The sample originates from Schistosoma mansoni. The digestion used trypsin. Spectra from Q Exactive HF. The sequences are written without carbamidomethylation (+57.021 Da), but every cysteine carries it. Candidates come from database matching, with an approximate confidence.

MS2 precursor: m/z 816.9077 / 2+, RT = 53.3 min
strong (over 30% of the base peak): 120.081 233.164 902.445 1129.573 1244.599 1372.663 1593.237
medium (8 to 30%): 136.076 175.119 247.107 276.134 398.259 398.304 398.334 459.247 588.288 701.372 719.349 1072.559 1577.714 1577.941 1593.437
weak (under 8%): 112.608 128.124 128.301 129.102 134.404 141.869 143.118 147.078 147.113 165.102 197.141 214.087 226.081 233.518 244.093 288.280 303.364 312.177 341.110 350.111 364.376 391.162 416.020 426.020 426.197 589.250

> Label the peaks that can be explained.
175.119 [y1] | 312.177 [y2] | 459.247 [y3] | 588.288 [y4] | 701.372 [y5] | 902.445 [y7] | 1072.559 [y9] | 1129.573 [y10] | 1244.599 [y11] | 1372.663 [y12] | 233.164 [a2] | 244.093 [QD internal] | 276.134 [FQ internal] | 391.162 [FQD internal] | 120.081 [F immonium]

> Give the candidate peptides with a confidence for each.
IFQDGGISNLEFHR
Reliability: 99%

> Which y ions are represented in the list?
y1, y2, y3, y4, y5, y7, y9, y10, y11 and y12.

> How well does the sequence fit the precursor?
Against the calculated m/z of 816.9101, the error is -2.9 ppm.

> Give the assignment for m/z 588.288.
At m/z 588.288 the ion is y4, which denotes the last 4 residues (EFHR), charge 1+.